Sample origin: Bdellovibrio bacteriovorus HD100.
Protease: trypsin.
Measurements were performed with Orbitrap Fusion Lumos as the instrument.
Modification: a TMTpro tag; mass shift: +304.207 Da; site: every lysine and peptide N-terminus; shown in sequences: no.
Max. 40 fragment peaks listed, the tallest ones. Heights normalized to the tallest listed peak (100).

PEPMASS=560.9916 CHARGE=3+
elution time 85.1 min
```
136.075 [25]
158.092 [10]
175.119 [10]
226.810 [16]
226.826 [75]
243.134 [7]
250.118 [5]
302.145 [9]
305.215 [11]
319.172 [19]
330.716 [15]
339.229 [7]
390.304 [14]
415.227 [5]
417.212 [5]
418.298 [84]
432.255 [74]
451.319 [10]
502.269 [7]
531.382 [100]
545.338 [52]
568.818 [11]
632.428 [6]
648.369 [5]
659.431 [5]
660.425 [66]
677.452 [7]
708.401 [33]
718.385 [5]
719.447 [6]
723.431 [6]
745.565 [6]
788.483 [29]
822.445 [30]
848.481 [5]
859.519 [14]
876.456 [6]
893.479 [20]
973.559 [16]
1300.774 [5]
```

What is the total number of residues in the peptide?
Residues: 12.

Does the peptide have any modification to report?
Modifications to report: none.

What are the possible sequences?
ILEQANYILSGR
Reliability: very high, 99%

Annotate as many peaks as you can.
  136.075 imm. Y
  158.092 y1-17
  175.119 y1
  243.134 int(LE)
  302.145 y3-17
  305.215 cleaved tag
  319.172 y3
  390.304 a1
  415.227 y4-17
  418.298 b1
  432.255 y4
  502.269 y9-18^2
  531.382 b2
  545.338 y5
  632.428 a3
  660.425 b3
  708.401 y6
  788.483 b4
  822.445 y7
  859.519 b5
  876.456 y8-17
  893.479 y8
  973.559 b6

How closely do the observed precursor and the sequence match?
m/z (calc) = 560.9916; error = -0.1 ppm.

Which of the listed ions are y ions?
y1, y3, y4, y5, y6, y7 and y8.